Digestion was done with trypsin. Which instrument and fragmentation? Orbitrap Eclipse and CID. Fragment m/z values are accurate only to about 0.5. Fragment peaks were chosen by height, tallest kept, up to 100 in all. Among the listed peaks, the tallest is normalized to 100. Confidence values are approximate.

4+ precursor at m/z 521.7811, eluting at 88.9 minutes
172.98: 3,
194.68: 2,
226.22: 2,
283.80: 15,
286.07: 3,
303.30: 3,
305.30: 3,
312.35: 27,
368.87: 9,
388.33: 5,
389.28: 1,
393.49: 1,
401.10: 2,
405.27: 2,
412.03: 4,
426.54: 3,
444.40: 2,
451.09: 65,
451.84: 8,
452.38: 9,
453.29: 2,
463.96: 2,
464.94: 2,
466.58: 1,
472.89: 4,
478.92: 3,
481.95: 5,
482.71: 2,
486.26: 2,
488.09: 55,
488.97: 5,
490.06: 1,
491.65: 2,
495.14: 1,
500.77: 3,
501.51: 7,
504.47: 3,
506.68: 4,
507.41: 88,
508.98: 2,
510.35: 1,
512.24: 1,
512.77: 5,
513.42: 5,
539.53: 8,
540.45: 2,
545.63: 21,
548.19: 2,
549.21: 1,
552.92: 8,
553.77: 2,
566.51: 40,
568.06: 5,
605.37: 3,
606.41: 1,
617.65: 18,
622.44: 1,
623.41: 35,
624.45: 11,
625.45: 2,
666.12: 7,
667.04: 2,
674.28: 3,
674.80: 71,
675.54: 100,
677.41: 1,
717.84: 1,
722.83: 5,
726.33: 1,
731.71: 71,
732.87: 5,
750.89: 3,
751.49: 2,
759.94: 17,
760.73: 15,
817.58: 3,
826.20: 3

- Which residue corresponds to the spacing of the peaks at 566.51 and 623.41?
  Measured gap 56.90 versus residue mass 57.02: a match to glycine (G).

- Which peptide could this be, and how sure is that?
  (tmtpro)-VVHAFDMEDLGDK(tmtpro) (prob. 0.99)

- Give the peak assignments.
  283.80 [y2++] | 312.35 [y3++] | 368.87 [y4++] | 451.09 [y1+] | 552.92 [b7++] | 566.51 [y2+] | 617.65 [b8++] | 623.41 [y3+] | 624.45 [y3+ M+1] | 674.80 [b9++] | 731.71 [b10++] | 759.94 [b11++] | 817.58 [b12++]

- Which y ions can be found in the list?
  y1, y2, y3 and y4.

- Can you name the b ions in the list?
  b7, b8, b9, b10, b11 and b12.